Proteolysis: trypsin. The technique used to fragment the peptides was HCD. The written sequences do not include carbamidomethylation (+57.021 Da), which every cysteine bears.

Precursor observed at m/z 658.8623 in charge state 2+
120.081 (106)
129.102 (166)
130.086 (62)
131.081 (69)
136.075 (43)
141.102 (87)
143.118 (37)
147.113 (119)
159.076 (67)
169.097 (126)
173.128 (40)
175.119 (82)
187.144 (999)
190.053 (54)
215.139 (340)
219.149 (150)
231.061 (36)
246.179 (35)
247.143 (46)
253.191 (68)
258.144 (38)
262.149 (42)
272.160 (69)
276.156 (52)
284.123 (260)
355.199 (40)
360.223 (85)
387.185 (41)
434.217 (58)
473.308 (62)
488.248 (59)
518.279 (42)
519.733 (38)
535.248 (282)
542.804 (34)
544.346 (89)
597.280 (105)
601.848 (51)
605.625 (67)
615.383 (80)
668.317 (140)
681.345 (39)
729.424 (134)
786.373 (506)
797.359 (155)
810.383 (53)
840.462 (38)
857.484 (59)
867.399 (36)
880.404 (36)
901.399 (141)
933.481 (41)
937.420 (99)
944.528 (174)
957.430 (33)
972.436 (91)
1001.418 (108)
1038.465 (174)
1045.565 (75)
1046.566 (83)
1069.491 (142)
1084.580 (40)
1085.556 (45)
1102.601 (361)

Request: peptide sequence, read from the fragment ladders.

The precursor appears at m/z 658.8623 with charge 2+; its neutral mass is 1315.710 Da.

We read the y series from the C-terminus, starting from water plus a proton (19.018):
y1 147.113: +128.095 = K
y2 246.179: +99.066 = V
y3 360.223: +114.044 = N
y4 473.308: +113.085 = L/I
y5 544.346: +71.038 = A
y6 615.383: +71.037 = A
y7 729.424: +114.041 = N
y8 857.484: +128.060 = Q
y9 944.528: +87.044 = S
y10 1045.565: +101.037 = T
Subtract the last y ion from the whole peptide (MH+): 271.15 = an unassigned stretch

The b ladder begins at 1.007 (a proton) and is read from the N-terminus:
b2 215.139: +214.132 = a gap that fits L/I + T (order open)
b3 272.160: +57.021 = G

Combined: [214.132 Da]GTSQNAALNVK. These steps give only the mass of each gap. I and L are not distinguished.

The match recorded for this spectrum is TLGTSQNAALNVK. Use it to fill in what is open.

Gap 214.132 -> TL (214.132)
The peptide's calculated mass is 1315.710 Da.

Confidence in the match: confident
Labelled peaks: {"y1-H2O": 129.102, "y1-NH3": 130.086, "int. GT-CO": 131.081, "y1": 147.113, "int. GT": 159.076, "a2": 187.144, "b2": 215.139, "y2": 246.179, "b3": 272.160, "b4-H2O": 355.199, "y3": 360.223, "y4": 473.308, "y5": 544.346, "y6": 615.383, "y7": 729.424, "y8-NH3": 840.462, "y8": 857.484, "y9": 944.528, "y10": 1045.565, "y10 isotope": 1046.566, "y11-H2O": 1084.580, "y11-NH3": 1085.556}
Looks chimeric with: DDQM(+15.99)EYLEEK [z=2] - b2 231.061, y2 276.156, y4 518.279, y5 681.345, y6 810.383, y7 957.430